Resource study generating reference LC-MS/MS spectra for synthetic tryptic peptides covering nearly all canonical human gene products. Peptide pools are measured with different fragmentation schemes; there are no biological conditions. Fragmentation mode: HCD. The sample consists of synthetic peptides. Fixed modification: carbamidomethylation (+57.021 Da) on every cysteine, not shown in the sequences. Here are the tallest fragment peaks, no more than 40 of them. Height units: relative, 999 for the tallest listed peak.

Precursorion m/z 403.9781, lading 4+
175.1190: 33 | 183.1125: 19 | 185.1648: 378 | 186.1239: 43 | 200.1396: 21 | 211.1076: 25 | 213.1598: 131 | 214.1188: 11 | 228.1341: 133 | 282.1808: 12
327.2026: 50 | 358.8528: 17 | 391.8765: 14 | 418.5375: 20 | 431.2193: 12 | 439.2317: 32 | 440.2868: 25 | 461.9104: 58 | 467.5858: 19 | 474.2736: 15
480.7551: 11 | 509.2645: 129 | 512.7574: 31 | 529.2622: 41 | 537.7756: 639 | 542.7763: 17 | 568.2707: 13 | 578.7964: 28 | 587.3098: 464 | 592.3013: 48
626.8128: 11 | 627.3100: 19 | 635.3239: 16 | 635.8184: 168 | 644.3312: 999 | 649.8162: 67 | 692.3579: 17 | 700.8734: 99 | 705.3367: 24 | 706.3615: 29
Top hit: IVINVGGVRHETYR
Posterior probability: 99%
Molecular formula: C71H117N23O20 | Monoisotopic mass: 1611.8845 Da | Cleavages seen: 11 of 13 | Order taken from the database: I1-V2, T12-Y13
Ion assignments: y1 175.1190; a2 185.1648; NV-CO internal 186.1239; IN-CO internal 200.1396; b2 213.1598; NV internal 214.1188; IN internal 228.1341; VIN internal 327.2026; y9 3+ 358.8528; y10 3+ 391.8765; y6 2+ 431.2193; y3 439.2317; b4 440.2868; y12 3+ 467.5858; y7 2+ 480.7551; y8 2+ 509.2645; y9-NH3 2+ 529.2622; y9 2+ 537.7756; y4 568.2707; y10-NH3 2+ 578.7964; y10 2+ 587.3098; y11-H2O 2+ 635.3239; y11-NH3 2+ 635.8184; y11 2+ 644.3312; y12-NH3 2+ 692.3579; y12 2+ 700.8734; y5 705.3367